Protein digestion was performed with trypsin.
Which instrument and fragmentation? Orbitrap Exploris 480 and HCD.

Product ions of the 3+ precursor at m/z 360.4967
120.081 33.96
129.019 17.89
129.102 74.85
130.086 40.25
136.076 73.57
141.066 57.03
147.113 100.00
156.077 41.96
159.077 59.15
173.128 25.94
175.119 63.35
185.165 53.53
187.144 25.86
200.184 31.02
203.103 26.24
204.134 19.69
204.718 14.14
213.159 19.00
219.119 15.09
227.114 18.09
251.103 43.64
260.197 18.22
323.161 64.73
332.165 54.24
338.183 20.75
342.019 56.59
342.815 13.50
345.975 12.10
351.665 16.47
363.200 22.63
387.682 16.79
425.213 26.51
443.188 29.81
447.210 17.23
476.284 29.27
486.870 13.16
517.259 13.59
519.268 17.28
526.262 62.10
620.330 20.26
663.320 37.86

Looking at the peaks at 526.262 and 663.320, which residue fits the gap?
Gap of 137.058 observed, consistent with residue mass 137.059 for histidine (H).

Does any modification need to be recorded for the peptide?
No.

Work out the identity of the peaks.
{"y1": 175.119, "y2": 338.183, "y3": 425.213, "y4": 526.262, "y5": 663.320, "y5++": 332.165, "y7++": 447.210, "y5-H2O++": 323.161, "y6-H2O++": 387.682, "a2": 159.077, "imm Y": 136.076}

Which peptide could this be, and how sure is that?
* GETEHTSYR (confidence 99%)

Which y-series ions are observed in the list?
y1, y2, y3, y4, y5 and y7.